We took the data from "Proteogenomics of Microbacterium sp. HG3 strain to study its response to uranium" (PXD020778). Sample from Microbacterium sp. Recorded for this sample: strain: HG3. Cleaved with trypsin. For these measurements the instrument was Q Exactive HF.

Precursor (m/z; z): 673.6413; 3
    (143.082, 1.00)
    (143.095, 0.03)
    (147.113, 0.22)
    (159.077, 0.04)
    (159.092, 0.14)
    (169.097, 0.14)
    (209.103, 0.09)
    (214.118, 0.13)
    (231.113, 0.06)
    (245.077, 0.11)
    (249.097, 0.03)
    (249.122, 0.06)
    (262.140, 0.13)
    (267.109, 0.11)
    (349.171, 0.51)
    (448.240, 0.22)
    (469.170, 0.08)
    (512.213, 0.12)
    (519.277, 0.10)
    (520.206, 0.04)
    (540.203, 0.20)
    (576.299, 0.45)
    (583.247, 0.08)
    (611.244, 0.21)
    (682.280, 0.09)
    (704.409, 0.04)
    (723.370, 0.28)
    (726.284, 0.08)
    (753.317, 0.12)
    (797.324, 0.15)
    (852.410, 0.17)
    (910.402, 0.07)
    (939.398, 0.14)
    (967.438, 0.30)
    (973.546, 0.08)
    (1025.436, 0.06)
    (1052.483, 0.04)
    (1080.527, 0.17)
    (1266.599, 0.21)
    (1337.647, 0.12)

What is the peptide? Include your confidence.
AAASDEHAWIDEFGAVSDK (very high, 99%)

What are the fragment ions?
{"147.113": "y1", "262.140": "y2", "349.171": "y3", "448.240": "y4", "519.277": "y5", "576.299": "y6", "723.370": "y7", "852.410": "y8", "967.438": "y9", "1080.527": "y10", "1266.599": "y11", "1337.647": "y12", "143.082": "b2", "214.118": "b3", "682.280": "b7", "753.317": "b8", "939.398": "b9", "1052.483": "b10", "159.077": "internal AS", "209.103": "internal HA", "245.077": "internal DE", "249.097": "internal EH-H2O", "267.109": "internal EH", "469.170": "internal SDEH", "159.092": "immonium W"}

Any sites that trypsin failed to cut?
No missed cleavages.

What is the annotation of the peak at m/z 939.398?
What appears at m/z 939.398 is b9, namely the first 9 residues (AAASDEHAW), charge 1+.

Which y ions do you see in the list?
y1, y2, y3, y4, y5, y6, y7, y8, y9, y10, y11 and y12.

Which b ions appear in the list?
b2, b3, b7, b8, b9 and b10.